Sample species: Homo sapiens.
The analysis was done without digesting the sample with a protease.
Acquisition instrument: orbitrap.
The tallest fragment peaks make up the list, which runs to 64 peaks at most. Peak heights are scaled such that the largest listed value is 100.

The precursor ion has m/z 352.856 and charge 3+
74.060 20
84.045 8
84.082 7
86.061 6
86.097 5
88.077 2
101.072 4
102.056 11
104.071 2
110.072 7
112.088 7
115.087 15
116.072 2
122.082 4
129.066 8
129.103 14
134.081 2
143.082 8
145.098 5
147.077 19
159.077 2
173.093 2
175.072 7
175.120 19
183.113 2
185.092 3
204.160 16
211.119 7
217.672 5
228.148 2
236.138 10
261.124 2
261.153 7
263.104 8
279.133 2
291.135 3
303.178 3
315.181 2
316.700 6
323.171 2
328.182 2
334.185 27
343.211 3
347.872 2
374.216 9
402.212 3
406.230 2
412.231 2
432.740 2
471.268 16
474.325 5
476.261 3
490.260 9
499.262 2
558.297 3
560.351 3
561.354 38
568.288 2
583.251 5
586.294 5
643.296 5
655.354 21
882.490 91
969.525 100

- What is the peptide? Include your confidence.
    SSARPSPAQR (prob. 99%)

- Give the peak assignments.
  y1: 175.12
y2: 303.18
y3: 374.22
y4: 471.27
y4^2+: 236.14
y5: 558.30
y6: 655.35
y6^2+: 328.18
y7^2+: 406.23
y8: 882.49
y9: 969.53
b2: 175.07
b4: 402.21
b5: 499.26
b6: 586.29
y8-H2O^2+: 432.74
y9-H2O^2+: 476.26
b6-H2O: 568.29
a2: 147.08
int(SA): 159.08
int(PS): 185.09
int(AR): 228.15
int(SAR): 315.18
int(SARP): 412.23
immonium Q-NH3: 84.05
immonium Q: 101.07
immonium R-NH3: 112.09

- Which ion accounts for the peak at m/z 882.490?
  That's y8 at m/z 882.490, in other words the last 8 residues (ARPSPAQR), charge 1+.